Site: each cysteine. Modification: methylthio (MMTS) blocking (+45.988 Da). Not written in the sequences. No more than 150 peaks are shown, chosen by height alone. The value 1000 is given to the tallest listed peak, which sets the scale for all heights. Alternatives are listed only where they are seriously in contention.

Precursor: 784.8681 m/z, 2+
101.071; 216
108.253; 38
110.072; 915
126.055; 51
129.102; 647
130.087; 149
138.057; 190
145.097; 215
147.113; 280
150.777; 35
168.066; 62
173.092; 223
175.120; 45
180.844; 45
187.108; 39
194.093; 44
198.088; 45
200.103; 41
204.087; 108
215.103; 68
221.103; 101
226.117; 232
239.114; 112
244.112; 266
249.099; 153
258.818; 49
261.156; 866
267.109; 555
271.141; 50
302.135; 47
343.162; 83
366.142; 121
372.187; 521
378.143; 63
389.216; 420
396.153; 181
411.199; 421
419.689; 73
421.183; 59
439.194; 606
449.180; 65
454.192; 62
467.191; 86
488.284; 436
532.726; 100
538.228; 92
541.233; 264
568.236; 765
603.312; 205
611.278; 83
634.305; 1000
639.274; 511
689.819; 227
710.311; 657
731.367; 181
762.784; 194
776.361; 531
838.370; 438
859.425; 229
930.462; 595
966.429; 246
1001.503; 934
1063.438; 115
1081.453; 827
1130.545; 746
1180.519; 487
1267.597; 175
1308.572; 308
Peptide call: TAEHEAAQQDVQNK
Estimated confidence: 0.99
Formula: C63H101N21O26 | Calculated mass: 1567.7227 Da | Share of listed intensity explained: 90% | Backbone bonds with an ion: 12 of 13 | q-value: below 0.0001 | Protein match: Kinectin (KTN1, Q90631) | Protein's organism: Gallus gallus | Observed mass: 1567.722 Da | Residues whose order the peaks leave open: T1-A2
Peak assignments:
147.113: y1 +K
261.156: y2 +N
389.216: y3 +Q
488.284: y4 +V
603.312: y5 +D
731.367: y6 +Q
859.425: y7 +Q
930.462: y8 +A
1001.503: y9 +A
1130.545: y10 +E
1267.597: y11 +H
634.305: y11 2+
173.092: b2 +TA
302.135: b3 +E
439.194: b4 +H
568.236: b5 +E
639.274: b6 +A
710.311: b7 +A
838.370: b8 +Q
419.689: b8 2+
966.429: b9 +Q
1081.453: b10 +D
541.233: b10 2+
1180.519: b11 +V
1308.572: b12 +Q
129.102: y1-H2O
130.087: y1-NH3
372.187: y3-NH3
689.819: y12-H2O 2+
421.183: b4-H2O
1063.438: b10-H2O
145.097: a2
411.199: a4
611.278: a6
776.361: prec-NH3 2+
187.108: internal DV-CO
200.103: internal AQ
215.103: internal DV
239.114: internal EH-CO
249.099: internal EH-H2O
267.109: internal EH
271.141: internal AAQ
343.162: internal QDV
378.143: internal EHE-H2O
396.153: internal EHE
467.191: internal AEHE
101.071: immonium Q
110.072: immonium H

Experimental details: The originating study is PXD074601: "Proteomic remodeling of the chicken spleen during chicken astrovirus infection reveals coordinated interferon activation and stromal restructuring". Sample species: Gallus gallus. Experimental condition: strain: specific-pathogen-free White Leghorn; material: spleen; time: 4 days post-infection. Protease: trypsin. The spectra were recorded on Q Exactive.